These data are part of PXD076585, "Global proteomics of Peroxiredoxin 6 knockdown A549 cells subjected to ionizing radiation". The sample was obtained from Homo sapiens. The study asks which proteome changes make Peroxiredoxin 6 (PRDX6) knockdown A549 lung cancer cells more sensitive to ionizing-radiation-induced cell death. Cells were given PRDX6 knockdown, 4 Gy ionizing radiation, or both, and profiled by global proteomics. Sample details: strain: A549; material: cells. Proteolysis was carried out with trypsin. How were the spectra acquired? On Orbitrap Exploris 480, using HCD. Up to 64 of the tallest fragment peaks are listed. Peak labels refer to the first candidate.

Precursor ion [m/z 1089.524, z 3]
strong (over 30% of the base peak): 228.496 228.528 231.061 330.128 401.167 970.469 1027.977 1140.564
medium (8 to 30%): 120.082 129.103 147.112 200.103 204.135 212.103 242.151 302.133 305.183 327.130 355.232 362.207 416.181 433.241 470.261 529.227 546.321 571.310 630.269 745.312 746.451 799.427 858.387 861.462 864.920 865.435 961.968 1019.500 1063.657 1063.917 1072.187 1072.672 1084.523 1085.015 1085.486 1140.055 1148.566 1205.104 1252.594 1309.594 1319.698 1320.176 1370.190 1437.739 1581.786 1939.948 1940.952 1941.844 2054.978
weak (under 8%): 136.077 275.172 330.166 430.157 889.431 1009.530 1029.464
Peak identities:
immonium F: 120.082
y1-H2O: 129.103
y1: 147.112
internal-AQ: 200.103
internal-PN: 212.103
b2: 231.061
internal-LQ: 242.151
a3: 302.133
y3: 305.183
internal-DPN: 327.130
b3: 330.128
internal-TDL: 330.166
internal-LLQ: 355.232
b4: 401.167
internal-AQTD: 416.181
y4: 433.241
internal-DLLQ: 470.261
b5: 529.227
y5: 546.321
b6: 630.269
b7: 745.312
y7: 746.451
b8: 858.387
y8: 861.462
y15++: 864.920
y17-NH3++: 961.968
y17++: 970.469
y18++: 1027.977
y19++: 1084.523
y20-NH3++: 1140.055
y20-NH3++ iso1: 1140.564
y20++: 1148.566
y21++: 1205.104
y11: 1252.594
y12: 1437.739
y14: 1581.786
y17: 1939.948
y17 iso1: 1940.952
y18: 2054.978
Best hit: DDVAQTDLLQIDPNFGSK[Carbamidomethyl]EDFDSLLQSAK
Probability: 80%
Measured neutral mass: 3265.550 Da